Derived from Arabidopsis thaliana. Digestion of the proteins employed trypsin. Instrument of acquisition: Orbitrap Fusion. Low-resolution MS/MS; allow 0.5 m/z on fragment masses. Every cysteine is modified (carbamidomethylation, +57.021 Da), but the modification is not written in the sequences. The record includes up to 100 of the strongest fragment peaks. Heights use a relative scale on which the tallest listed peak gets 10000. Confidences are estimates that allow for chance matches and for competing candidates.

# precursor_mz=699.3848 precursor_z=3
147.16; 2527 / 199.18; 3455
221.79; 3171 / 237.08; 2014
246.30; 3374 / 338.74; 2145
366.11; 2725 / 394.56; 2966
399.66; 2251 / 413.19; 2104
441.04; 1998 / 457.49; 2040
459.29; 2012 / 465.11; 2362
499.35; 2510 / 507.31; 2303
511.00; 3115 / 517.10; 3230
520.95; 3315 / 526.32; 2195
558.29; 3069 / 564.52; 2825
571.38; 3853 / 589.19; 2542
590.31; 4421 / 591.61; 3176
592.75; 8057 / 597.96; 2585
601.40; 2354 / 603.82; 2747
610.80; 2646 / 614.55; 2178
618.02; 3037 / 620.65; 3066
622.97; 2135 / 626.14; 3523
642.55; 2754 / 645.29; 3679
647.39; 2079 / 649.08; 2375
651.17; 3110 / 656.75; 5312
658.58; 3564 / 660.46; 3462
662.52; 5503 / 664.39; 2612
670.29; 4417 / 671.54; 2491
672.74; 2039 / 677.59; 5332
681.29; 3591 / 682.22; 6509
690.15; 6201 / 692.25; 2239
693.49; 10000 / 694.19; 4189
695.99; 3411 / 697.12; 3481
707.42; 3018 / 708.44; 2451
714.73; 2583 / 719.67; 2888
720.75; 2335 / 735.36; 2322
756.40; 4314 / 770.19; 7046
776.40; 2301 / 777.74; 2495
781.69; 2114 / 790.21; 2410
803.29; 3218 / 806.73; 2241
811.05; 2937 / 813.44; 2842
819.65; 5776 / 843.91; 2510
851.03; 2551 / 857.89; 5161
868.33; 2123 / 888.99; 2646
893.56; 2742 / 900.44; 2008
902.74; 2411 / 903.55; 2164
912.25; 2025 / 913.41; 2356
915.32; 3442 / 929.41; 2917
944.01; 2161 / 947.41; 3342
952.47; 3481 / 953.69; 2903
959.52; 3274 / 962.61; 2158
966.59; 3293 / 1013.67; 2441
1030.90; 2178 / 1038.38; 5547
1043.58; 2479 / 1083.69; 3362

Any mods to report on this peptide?
Modifications to report: none.

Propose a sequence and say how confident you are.
YGTHVVVGVTMGGKDVIHVK
Conf.: 0.99
Next best: none in contention

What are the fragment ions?
mz,ion
147.16,y1
246.30,y2
952.47,y9
1083.69,y10
642.55,y12++
770.19,y15++
819.65,y16++
626.14,y18+++
645.29,y19+++
459.29,b4
558.29,b5
756.40,b7
813.44,b8
1013.67,b10
507.31,b10++
601.40,b12++
694.19,b14++
857.89,b17++
592.75,y11++ or y17+++
693.49,p-H2O+++

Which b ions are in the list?
b4, b5, b7, b8, b10, b12, b14 and b17.

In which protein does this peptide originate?
MACPF domain-containing protein NSL1 (NSL1, Q9SGN6), residues 176 to 195.

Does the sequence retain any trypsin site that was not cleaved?
n = 1; after K14.